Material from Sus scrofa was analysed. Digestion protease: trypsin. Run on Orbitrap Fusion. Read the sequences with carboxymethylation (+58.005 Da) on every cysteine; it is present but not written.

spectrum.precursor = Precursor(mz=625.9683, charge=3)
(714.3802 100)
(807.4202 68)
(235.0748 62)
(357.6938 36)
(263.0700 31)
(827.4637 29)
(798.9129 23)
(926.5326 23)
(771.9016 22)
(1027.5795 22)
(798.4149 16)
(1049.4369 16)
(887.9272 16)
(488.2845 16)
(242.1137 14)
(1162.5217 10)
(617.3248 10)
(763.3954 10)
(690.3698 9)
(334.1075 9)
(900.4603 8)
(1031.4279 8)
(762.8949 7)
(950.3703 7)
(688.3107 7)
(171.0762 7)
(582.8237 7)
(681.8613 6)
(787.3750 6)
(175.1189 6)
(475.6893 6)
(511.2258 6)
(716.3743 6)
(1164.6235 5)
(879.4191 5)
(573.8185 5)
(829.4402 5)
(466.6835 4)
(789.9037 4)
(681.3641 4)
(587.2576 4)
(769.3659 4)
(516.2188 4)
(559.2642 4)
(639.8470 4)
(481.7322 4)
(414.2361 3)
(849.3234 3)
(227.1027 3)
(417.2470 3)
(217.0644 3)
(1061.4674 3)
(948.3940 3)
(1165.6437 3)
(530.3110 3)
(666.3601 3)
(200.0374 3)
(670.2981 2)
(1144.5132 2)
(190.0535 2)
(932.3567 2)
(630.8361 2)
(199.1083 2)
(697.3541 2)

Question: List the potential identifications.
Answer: TCAYTNHTVLPEALER - confident, 99%

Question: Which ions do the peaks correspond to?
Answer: y6 = 714.3802; y14(2+) = 807.4202; a2 = 235.0748; y6(2+) = 357.6938; b2 = 263.0700; y7 = 827.4637; y14-NH3(2+) = 798.9129; y8 = 926.5326; y13(2+) = 771.9016; y9 = 1027.5795; y14-H2O(2+) = 798.4149; b9 = 1049.4369; y15(2+) = 887.9272; y4 = 488.2845; b10 = 1162.5217; y5 = 617.3248; y13-NH3(2+) = 763.3954; y12(2+) = 690.3698; b3 = 334.1075; b9-H2O = 1031.4279; y13-H2O(2+) = 762.8949; b8 = 950.3703; y10(2+) = 582.8237; y12-NH3(2+) = 681.8613; y1 = 175.1189; b8(2+) = 475.6893; y15-NH3(2+) = 879.4191; y10-H2O(2+) = 573.8185; b8-H2O(2+) = 466.6835; y12-H2O(2+) = 681.3641; b9-H2O(2+) = 516.2188; y11(2+) = 639.8470; y7(2+) = 414.2361; b7 = 849.3234; int(PE) = 227.1027; y3 = 417.2470; b10-H2O = 1144.5132; b8-H2O = 932.3567; y11-H2O(2+) = 630.8361; int(PE-CO) = 199.1083; y6-NH3 = 697.3541

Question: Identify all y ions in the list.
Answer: y1, y3, y4, y5, y6, y7, y8, y9, y10, y11, y12, y13, y14 and y15.

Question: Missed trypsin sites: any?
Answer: No site was missed.

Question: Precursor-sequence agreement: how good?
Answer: The mass error is -0.1 ppm, as the calculated m/z is 625.9684.

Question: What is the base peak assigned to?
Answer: At m/z 714.3802: y6, corresponding to the last 6 residues (PEALER), charge 1+.